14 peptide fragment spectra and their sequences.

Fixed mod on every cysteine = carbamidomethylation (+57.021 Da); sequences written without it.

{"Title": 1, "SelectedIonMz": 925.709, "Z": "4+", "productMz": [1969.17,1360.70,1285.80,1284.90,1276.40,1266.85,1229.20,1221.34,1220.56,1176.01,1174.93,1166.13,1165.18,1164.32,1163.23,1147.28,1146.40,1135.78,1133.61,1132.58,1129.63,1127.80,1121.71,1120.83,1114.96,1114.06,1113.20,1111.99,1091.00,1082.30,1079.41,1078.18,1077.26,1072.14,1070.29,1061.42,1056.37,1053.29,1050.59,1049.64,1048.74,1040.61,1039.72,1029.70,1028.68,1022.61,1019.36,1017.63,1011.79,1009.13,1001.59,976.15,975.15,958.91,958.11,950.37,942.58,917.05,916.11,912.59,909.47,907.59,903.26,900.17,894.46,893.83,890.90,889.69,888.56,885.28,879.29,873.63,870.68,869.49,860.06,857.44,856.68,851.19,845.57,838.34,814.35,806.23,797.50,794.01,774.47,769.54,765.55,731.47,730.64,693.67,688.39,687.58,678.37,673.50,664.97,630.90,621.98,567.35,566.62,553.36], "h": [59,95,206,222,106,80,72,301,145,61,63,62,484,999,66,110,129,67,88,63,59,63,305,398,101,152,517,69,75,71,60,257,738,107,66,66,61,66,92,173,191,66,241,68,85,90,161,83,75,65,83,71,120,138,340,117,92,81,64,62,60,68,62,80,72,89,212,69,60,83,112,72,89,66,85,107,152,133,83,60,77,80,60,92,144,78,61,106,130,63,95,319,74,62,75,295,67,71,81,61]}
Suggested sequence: CHGEVADSYIQISSGFVQLATVENTELDKIFTK (prob. 90%)
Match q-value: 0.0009
Peaks accounted for: b10²⁺ = 566.62 | b11²⁺ = 630.90 | b12²⁺ = 687.58 | b14²⁺ = 774.47 | b8-H2O = 838.34 | y17²⁺ = 975.15 | b9 = 1019.36 | y18²⁺ = 1048.74 | y19²⁺ = 1077.26 | b20²⁺ = 1082.30 | y20²⁺ = 1120.83 | y21²⁺ = 1164.32 | y22²⁺ = 1220.56 | y23²⁺ = 1284.90

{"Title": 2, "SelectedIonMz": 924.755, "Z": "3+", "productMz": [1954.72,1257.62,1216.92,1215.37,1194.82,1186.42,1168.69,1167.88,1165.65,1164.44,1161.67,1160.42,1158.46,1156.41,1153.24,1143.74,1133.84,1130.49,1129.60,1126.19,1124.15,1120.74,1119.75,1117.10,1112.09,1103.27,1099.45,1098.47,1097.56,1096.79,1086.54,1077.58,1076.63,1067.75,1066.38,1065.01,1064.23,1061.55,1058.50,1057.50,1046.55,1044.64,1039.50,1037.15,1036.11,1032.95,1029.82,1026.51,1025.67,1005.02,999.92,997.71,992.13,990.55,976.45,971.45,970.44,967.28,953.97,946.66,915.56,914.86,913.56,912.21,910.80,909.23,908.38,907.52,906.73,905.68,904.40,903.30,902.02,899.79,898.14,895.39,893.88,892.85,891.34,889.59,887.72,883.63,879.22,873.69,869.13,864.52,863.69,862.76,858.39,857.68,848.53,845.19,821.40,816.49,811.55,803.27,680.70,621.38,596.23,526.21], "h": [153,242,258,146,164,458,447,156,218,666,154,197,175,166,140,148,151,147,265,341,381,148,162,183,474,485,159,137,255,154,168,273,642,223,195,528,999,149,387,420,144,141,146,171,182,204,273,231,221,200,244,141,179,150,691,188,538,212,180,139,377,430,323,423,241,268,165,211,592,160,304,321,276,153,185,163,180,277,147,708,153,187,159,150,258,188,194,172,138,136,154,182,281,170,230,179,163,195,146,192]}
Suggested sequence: ASDYIASLSNESNYAESPYLAYTDK (prob. 99%)
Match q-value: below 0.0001
Peaks accounted for: y4 = 526.21 | b6 = 621.38 | y14²⁺ = 811.55 | b8 = 821.40 | b16²⁺ = 858.39 | b17²⁺ = 902.02 | y8 = 970.44 | y8 isotope = 971.45 | y17²⁺ = 976.45 | y18²⁺ = 1032.95 | y9-H2O = 1039.50 | y9 = 1057.50 | y19²⁺ = 1076.63 | y20²⁺ = 1112.09 | b21²⁺ = 1124.15 | y21²⁺ = 1168.69 | y10 = 1186.42 | y11 = 1257.62

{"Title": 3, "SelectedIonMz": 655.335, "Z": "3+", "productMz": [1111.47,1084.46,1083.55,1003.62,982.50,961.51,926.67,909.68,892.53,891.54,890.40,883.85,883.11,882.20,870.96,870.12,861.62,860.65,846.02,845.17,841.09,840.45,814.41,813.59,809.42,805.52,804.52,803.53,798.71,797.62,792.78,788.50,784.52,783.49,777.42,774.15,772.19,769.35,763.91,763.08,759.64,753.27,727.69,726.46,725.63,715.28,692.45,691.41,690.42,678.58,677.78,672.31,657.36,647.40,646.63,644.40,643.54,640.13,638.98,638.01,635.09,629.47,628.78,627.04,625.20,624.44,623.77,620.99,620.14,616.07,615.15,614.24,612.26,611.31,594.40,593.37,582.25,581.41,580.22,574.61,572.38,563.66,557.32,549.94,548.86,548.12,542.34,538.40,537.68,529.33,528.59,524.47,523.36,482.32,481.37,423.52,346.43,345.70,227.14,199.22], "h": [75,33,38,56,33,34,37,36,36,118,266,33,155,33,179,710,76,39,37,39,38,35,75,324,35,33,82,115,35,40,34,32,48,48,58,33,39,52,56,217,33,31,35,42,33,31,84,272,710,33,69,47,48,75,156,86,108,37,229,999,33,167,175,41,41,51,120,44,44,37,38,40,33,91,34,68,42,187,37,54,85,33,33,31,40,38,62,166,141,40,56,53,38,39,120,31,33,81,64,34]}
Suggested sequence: SKKEEEDDLSLPGFLEK (prob. 99%)
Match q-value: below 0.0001
Peaks accounted for: y6²⁺ = 345.70 | b8²⁺ = 481.37 | b9²⁺ = 537.68 | b10-H2O²⁺ = 572.38 | b10²⁺ = 581.41 | y5 = 593.37 | y5 isotope = 594.40 | b11-H2O²⁺ = 628.78 | b11²⁺ = 638.01 | y6 = 690.42 | y6 isotope = 691.41 | y7 = 803.53 | y8 = 890.40 | y8 isotope = 891.54 | b8 = 961.51 | y9 = 1003.62

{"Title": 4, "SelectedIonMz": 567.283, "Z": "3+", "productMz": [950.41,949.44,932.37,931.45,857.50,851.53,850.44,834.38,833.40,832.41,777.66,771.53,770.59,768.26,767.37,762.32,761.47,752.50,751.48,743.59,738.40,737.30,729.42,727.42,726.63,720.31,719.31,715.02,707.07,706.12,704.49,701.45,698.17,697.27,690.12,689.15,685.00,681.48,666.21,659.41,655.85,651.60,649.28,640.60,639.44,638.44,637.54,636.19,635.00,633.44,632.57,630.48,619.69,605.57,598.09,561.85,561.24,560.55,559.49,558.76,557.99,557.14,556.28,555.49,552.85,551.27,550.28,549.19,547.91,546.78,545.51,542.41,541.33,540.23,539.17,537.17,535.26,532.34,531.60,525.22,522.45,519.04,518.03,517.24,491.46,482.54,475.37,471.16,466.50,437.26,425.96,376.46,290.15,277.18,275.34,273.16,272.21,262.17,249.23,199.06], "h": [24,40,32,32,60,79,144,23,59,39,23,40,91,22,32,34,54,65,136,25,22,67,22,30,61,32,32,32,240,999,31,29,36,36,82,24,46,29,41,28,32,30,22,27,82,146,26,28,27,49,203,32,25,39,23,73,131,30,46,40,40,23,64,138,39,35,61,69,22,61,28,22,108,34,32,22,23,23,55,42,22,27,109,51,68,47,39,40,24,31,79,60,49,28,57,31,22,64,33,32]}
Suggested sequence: CEFNDALVLFSEKK (prob. 99%)
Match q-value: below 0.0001
Peaks accounted for: a2 = 262.17 | y2 = 275.34 | b2 = 290.15 | b3 = 437.26 | y9²⁺ = 518.03 | prec-H2O³⁺ = 561.24 | y11²⁺ = 632.57 | y5 = 638.44 | b5 = 666.21 | y12²⁺ = 706.12 | b6 = 737.30 | b6 isotope = 738.40 | y6 = 751.48 | y6 isotope = 752.50 | y13²⁺ = 770.59 | b7 = 850.44 | b7 isotope = 851.53 | b8 = 949.44 | b8 isotope = 950.41

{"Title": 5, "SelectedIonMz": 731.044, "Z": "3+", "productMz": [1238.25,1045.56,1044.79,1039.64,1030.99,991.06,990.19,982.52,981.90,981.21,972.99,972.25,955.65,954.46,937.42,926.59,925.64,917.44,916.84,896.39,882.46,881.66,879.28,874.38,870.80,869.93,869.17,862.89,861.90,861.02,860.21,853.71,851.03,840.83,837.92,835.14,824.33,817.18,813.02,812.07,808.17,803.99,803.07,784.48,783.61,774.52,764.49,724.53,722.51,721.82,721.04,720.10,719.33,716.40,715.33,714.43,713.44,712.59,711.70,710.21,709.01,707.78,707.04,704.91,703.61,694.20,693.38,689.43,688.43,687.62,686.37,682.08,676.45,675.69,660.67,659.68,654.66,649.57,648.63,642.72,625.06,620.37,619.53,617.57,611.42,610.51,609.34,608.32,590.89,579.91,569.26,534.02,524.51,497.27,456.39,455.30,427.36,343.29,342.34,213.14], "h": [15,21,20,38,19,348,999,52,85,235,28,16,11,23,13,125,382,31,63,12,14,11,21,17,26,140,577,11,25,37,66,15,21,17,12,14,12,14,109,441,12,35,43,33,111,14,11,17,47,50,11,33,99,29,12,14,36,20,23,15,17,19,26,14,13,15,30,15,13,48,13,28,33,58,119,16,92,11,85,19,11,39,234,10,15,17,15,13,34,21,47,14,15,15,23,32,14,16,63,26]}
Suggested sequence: IVEINGTNIGNENHQQVVGR (prob. 99%)
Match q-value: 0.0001
Peaks accounted for: b2 = 213.14 | b3 = 342.34 | b4 = 455.30 | b5 = 569.26 | y10²⁺ = 590.89 | y11²⁺ = 619.53 | y18-H2O³⁺ or y18-NH3³⁺ = 654.66 | y18³⁺ = 660.67 | y14²⁺ = 783.61 | y15²⁺ = 812.07 | y16²⁺ = 869.17 | y17²⁺ = 925.64 | b9 = 954.46 | b9 isotope = 955.65 | y18²⁺ = 990.19 | y19²⁺ = 1039.64

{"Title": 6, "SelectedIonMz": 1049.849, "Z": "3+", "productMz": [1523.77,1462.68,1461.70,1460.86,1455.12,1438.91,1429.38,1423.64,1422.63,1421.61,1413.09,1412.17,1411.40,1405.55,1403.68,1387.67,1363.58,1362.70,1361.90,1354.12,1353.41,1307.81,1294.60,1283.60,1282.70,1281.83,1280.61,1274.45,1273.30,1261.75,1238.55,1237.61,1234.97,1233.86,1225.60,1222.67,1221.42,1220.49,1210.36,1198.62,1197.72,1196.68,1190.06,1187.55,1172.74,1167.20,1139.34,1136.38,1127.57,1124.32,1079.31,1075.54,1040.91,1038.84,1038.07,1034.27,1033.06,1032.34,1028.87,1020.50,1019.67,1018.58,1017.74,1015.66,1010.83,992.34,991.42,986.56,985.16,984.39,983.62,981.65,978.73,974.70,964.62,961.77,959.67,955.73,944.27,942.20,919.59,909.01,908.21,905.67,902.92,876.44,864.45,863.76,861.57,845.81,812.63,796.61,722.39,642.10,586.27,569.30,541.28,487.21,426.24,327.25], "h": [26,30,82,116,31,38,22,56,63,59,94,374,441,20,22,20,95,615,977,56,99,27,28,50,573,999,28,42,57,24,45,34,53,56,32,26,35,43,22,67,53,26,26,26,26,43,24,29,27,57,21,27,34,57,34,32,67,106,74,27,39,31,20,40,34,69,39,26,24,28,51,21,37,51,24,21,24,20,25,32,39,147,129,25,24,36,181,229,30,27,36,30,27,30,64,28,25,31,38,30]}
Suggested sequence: LNVVCPAFVDTDLIKEINDDNCLDVQK (prob. 99%)
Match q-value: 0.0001
Peaks accounted for: b3 = 327.25 | b4 = 426.24 | b5 = 586.27 | y7 = 876.44 | b16²⁺ or y23³⁺ = 908.21 | y15²⁺ = 909.01 | y8 = 991.42 | y20²⁺ = 1197.72 | b11-H2O = 1198.62 | y10 = 1220.49 | y10 isotope = 1221.42 | y22²⁺ = 1281.83 | y23²⁺ = 1361.90 | y24²⁺ = 1411.40 | y25²⁺ = 1460.86

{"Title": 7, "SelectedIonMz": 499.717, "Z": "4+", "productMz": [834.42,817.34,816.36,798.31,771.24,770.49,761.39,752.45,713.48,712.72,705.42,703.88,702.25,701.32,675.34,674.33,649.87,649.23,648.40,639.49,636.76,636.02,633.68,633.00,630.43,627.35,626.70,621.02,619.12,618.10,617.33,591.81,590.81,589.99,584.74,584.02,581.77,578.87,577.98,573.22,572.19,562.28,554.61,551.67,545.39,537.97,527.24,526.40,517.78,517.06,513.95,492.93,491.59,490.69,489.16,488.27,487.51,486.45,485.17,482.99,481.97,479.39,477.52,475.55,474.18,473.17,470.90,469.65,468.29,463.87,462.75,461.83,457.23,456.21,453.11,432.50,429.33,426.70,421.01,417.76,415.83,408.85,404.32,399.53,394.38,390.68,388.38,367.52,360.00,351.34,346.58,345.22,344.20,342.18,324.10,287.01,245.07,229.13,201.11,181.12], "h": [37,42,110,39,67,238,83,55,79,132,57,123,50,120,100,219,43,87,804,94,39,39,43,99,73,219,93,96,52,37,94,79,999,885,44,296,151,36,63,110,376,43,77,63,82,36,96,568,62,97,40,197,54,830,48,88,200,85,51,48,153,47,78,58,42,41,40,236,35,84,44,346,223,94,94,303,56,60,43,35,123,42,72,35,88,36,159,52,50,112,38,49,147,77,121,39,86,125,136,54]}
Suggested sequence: VEDLDEDEEDDSKSKDK (prob. 99%)
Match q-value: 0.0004
Peaks accounted for: a2 = 201.11 | b2 = 229.13 | y2-NH3 = 245.07 | b3 = 344.20 | y9³⁺ or b6²⁺ = 351.34 | y11³⁺ = 432.50 | b4 = 457.23 | y8²⁺ = 461.83 | y9²⁺ = 526.40 | b5 = 572.19 | b5 isotope = 573.22 | y15³⁺ = 589.99 | y10²⁺ = 590.81 | y11²⁺ = 648.40 | b6 = 701.32 | b6 isotope = 702.25 | y12²⁺ = 712.72 | y13²⁺ = 770.49 | b7 = 816.36 | b7 isotope = 817.34

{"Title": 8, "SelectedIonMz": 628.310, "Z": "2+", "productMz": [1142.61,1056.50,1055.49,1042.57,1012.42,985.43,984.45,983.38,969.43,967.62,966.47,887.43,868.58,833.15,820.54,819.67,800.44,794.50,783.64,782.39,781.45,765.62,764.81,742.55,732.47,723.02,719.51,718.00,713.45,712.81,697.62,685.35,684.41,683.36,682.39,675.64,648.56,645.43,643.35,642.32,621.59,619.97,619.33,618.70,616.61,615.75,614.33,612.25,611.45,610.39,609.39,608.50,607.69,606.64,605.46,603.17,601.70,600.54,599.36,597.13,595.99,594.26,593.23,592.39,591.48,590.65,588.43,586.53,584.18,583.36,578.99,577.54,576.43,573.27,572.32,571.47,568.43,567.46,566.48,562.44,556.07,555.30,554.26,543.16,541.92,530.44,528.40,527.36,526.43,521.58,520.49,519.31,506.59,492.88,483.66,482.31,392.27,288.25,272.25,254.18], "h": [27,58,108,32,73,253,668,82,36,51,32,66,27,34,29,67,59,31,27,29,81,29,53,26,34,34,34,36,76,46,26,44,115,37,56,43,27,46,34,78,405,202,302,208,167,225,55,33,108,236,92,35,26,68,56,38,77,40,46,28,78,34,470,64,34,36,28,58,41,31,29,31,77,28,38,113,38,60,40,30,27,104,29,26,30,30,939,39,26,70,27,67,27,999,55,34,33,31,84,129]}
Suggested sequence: LSAPSSASYTGSK (prob. 99%)
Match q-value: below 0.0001
Peaks accounted for: b3-H2O = 254.18 | b3 = 272.25 | y4 = 392.27 | y10²⁺ = 492.88 | y11²⁺ = 528.40 | y5 = 555.30 | b7 = 614.33 | prec-H2O²⁺ = 619.33 | y6 = 642.32 | y6 isotope = 643.35 | y7 = 713.45 | y8 = 800.44 | y9 = 887.43 | y10-H2O = 966.47 | y10 = 984.45 | y10 isotope = 985.43 | y11 = 1055.49 | y11 isotope = 1056.50 | y12 = 1142.61

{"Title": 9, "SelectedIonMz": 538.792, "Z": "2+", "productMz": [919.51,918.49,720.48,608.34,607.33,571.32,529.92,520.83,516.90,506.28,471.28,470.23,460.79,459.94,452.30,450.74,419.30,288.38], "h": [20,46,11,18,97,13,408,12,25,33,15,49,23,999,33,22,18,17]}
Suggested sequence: GTPTLTSMLR (prob. 99%)
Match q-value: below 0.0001
Peaks accounted for: y3 = 419.30 | y8-H2O²⁺ = 450.74 | b5-H2O = 452.30 | y8²⁺ = 459.94 | b5 = 470.23 | b5 isotope = 471.28 | y4 = 506.28 | prec-H2O²⁺ = 529.92 | b6 = 571.32 | y5 = 607.33 | y5 isotope = 608.34 | y8 = 918.49 | y8 isotope = 919.51

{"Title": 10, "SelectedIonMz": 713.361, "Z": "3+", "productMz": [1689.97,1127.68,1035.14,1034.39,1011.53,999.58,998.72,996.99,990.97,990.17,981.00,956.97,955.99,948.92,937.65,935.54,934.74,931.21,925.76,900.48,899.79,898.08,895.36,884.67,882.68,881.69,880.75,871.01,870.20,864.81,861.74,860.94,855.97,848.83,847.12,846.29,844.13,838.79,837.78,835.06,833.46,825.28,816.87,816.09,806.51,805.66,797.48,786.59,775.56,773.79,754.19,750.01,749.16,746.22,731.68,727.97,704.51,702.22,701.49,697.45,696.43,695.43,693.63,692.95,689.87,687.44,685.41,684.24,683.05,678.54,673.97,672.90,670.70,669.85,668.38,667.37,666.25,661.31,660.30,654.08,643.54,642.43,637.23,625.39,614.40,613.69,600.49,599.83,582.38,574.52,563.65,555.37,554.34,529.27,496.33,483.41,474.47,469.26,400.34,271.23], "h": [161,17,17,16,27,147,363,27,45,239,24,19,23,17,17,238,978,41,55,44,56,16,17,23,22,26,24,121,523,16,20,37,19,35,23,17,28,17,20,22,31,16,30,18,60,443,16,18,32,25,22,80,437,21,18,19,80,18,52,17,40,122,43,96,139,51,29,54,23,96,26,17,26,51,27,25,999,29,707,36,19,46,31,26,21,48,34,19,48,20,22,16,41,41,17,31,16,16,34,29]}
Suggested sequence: AAQEELASIVDMTLEDFKK (prob. 99%)
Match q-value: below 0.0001
Peaks accounted for: b3 = 271.23 | b4 = 400.34 | b5 = 529.27 | b6 = 642.43 | b6 isotope = 643.54 | y5 = 666.25 | y5 isotope = 667.37 | y11²⁺ = 669.85 | y18³⁺ = 689.87 | b7-H2O = 695.43 | b7-H2O isotope = 696.43 | y13²⁺ = 749.16 | y14²⁺ = 805.66 | y15²⁺ = 870.20 | y16²⁺ = 934.74 | y17²⁺ = 998.72 | y8 = 1011.53

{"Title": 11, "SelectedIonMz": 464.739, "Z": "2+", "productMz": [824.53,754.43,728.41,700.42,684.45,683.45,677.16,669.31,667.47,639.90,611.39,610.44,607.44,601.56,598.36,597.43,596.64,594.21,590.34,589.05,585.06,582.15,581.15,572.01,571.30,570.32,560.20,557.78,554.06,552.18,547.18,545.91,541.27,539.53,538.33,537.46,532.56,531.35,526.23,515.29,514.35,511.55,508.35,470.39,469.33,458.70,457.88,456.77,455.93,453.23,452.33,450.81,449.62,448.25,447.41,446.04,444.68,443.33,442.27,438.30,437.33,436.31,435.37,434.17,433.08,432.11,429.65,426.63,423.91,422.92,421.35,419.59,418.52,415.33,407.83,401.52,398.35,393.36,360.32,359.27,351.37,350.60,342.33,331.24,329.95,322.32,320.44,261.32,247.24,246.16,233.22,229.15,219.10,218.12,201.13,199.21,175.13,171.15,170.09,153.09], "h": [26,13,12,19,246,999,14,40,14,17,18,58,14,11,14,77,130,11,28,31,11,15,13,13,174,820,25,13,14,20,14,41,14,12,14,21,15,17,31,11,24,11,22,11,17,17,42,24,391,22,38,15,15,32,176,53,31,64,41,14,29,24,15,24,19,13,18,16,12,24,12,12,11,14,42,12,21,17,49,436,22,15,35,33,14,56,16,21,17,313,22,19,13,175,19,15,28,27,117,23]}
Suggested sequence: NMITFFR (prob. 99%)
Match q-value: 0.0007
Peaks accounted for: y1 = 175.13 | a2 = 218.12 | b2 = 246.16 | y2 = 322.32 | a3 = 331.24 | b3 = 359.27 | b3 isotope = 360.32 | y6²⁺ = 407.83 | b4-H2O = 442.27 | b4-NH3 = 443.33 | y3-NH3 = 452.33 | prec-H2O²⁺ = 455.93 | y4 = 570.32 | y4 isotope = 571.30 | b5-NH3 = 590.34 | y5 = 683.45 | y5 isotope = 684.45

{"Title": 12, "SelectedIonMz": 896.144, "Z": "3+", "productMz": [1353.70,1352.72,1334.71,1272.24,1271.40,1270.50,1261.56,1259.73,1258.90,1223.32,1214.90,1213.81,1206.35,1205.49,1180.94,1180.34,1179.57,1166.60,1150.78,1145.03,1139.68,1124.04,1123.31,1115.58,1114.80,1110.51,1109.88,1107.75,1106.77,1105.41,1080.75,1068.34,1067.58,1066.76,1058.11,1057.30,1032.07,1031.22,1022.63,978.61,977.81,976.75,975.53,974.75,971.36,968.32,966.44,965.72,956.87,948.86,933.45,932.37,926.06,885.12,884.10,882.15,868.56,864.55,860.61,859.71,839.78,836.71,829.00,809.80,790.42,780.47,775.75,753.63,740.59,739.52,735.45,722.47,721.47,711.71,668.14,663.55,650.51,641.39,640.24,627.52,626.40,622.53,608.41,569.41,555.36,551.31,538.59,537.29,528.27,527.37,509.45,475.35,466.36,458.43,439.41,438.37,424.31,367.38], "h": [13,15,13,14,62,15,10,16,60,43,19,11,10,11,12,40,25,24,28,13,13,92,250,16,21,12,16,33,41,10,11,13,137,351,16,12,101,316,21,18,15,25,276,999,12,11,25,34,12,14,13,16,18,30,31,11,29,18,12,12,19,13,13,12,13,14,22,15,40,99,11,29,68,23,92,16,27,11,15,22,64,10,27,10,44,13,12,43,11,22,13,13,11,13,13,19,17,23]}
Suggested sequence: AVASLLAIPDADKSPQMNEFLSQIK (prob. 99%)
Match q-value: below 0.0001
Peaks accounted for: a6 = 527.37 | b6-H2O = 537.29 | b6 = 555.36 | b7-H2O = 608.41 | b7 = 626.40 | b7 isotope = 627.52 | y11²⁺ or b14-H2O²⁺ = 668.14 | b8-H2O = 721.47 | b8-H2O isotope = 722.47 | b8 = 739.52 | b8 isotope = 740.59 | y13²⁺ = 775.75 | y15²⁺ = 868.56 | y17²⁺ = 974.75 | b11 = 1022.63 | y18²⁺ = 1031.22 | y19²⁺ = 1066.76 | b21²⁺ = 1106.77 | y20²⁺ = 1123.31 | y21²⁺ = 1179.57 | y22²⁺ = 1223.32 | y23²⁺ = 1258.90

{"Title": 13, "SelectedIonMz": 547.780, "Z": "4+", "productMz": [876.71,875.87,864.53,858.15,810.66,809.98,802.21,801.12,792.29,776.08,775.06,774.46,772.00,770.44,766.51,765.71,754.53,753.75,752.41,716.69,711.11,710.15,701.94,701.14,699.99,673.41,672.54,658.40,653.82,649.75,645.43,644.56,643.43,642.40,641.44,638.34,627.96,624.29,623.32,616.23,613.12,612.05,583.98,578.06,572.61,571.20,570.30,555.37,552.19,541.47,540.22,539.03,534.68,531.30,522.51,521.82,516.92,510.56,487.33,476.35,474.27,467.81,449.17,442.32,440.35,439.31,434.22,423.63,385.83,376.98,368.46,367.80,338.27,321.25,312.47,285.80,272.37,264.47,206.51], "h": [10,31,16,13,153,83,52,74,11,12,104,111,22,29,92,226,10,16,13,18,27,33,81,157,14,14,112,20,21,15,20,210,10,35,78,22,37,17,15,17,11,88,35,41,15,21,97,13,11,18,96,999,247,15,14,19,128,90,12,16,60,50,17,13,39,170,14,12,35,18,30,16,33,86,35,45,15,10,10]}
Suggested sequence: EICVSHNRPVLIEAMTYR (prob. 90%)
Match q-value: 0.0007
Peaks accounted for: y4²⁺ = 285.80 | y2-NH3 or y5²⁺ = 321.25 | y2 = 338.27 | y6²⁺ = 385.83 | y3 = 439.31 | y3 isotope = 440.35 | b13³⁺ = 516.92 | y4 = 570.30 | y4 isotope = 571.20 | y5 = 641.44 | y5 isotope = 642.40 | b11-H2O²⁺ = 644.56 | b12-H2O²⁺ = 701.14 | b12²⁺ = 710.15 | b13-H2O²⁺ = 765.71 | y6 = 770.44 | b13²⁺ = 774.46 | b14²⁺ = 809.98

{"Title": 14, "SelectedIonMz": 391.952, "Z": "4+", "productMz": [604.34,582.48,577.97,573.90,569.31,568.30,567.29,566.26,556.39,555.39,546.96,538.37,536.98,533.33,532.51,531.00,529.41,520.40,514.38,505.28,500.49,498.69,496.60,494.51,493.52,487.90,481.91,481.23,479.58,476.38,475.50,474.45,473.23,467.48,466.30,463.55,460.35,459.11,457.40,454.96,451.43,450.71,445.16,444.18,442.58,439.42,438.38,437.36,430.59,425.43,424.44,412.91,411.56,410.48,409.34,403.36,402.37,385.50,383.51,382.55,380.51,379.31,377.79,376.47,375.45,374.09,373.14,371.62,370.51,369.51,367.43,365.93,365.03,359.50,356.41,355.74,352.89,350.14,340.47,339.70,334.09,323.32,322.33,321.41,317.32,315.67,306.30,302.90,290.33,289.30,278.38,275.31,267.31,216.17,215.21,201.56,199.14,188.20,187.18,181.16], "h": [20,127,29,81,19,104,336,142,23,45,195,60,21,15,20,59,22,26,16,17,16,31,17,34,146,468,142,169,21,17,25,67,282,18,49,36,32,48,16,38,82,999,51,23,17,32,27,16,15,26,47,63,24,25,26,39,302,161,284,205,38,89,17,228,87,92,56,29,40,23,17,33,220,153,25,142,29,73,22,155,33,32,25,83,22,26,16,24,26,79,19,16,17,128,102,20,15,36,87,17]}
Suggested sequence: SQLLHMHNMALNR (prob. 99%)
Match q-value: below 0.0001
Peaks accounted for: b2 = 216.17 | y2 = 289.30 | b6²⁺ = 355.74 | y9³⁺ = 375.45 | y3 = 402.37 | y3 isotope = 403.36 | y11³⁺ = 450.71 | y4 = 473.23 | b8²⁺ = 481.23 | b9²⁺ = 546.96 | b10²⁺ = 582.48 | y5 = 604.34

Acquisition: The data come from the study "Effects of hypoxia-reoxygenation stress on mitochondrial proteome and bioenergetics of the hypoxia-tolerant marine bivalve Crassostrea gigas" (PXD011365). Sampled organism(s): Magallana gigas. Digestion of the proteins employed trypsin. MS2 resolution: low (0.5 m/z tolerance).